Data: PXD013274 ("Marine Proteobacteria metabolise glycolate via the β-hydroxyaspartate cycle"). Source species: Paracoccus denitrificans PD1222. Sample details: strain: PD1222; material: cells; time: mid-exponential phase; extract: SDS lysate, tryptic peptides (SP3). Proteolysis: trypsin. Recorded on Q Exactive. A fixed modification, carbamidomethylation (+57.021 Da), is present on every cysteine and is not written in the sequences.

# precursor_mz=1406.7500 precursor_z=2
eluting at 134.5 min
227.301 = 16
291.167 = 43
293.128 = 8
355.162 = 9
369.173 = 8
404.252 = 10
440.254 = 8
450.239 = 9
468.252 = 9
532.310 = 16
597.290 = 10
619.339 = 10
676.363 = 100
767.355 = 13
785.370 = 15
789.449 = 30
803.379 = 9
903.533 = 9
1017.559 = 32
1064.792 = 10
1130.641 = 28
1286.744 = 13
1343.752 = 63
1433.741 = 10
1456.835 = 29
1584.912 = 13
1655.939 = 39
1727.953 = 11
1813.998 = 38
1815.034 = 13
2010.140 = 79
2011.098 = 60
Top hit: EGLSVETSPVSAAQLGGVIDLIGSGAISGK 99%
PTMs: none | Molecular formula: C121H206N32O44 | Explained intensity: 77% | Precursor neutral mass: 2811.485 Da
Ions assigned: 291.167 = y3; 369.173 = b4-H2O; 404.252 = y4; 468.252 = b5-H2O; 532.310 = y6; 597.290 = b6-H2O; 619.339 = y7; 676.363 = y8; 785.370 = b8-H2O; 789.449 = y9; 803.379 = b8; 1017.559 = y11; 1130.641 = y12; 1286.744 = y14; 1343.752 = y15; 1456.835 = y16; 1584.912 = y17; 1655.939 = y18; 1813.998 = y20; 2010.140 = y22